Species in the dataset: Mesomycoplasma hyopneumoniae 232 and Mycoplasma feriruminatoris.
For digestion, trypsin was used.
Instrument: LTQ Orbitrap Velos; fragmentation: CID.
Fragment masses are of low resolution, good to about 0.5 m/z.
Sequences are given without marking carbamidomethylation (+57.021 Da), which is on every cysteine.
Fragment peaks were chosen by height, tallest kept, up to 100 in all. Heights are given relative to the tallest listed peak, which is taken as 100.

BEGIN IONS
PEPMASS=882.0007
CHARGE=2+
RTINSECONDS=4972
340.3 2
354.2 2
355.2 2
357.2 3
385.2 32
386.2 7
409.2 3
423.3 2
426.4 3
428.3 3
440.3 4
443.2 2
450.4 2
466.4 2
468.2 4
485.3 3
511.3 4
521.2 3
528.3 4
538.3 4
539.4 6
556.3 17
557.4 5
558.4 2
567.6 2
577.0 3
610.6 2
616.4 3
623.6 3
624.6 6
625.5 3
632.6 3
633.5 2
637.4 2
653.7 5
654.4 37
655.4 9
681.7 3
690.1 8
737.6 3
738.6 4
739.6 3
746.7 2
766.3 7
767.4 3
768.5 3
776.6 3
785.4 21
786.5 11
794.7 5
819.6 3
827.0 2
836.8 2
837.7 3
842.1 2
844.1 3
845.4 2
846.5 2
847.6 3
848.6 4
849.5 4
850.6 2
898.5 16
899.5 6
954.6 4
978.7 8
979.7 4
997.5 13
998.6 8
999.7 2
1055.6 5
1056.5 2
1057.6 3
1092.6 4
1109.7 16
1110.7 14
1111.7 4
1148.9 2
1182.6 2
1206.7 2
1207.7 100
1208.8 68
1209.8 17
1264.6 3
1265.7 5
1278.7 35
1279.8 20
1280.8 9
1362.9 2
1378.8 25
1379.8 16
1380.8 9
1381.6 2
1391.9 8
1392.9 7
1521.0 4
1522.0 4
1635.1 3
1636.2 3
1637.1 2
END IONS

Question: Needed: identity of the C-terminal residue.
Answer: R (arginine).

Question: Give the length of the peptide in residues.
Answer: It has 16 residues.

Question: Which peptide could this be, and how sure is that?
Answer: KNEIAPIVLMPGDPLR
Confidence in the match: 0.99

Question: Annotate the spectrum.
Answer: {"1207.7": "y11", "1208.8": "y11 isotope", "654.4": "y6", "1278.7": "y12", "385.2": "y3", "1378.8": "b13", "785.4": "y7", "1279.8": "y12 isotope", "556.3": "b5", "1109.7": "b10", "1379.8": "b13 isotope", "898.5": "y8", "1110.7": "y10", "997.5": "y9", "786.5": "y7 isotope", "655.4": "y6 isotope", "978.7": "b9", "1391.9": "y13", "998.6": "y9 isotope", "386.2": "y3 isotope", "1392.9": "y13 isotope", "899.5": "y8 isotope", "557.4": "y5", "538.3": "b5-18", "1111.7": "y10 isotope", "468.2": "b4-17", "528.3": "a5", "1521.0": "y14", "485.3": "b4", "847.6": "b8-18", "355.2": "b3-17", "558.4": "y5 isotope", "354.2": "b3-18", "1206.7": "b11", "637.4": "y6-17"}

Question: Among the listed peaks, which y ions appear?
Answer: y3, y5, y6, y7, y8, y9, y10, y11, y12, y13 and y14.

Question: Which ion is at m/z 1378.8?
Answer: The annotation at m/z 1378.8 is b13, which stands for the first 13 residues (KNEIAPIVLMPGD), charge 1+.

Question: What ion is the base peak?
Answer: Ion y11 is the peak at m/z 1207.7: the last 11 residues (PIVLMPGDPLR), charge 1+.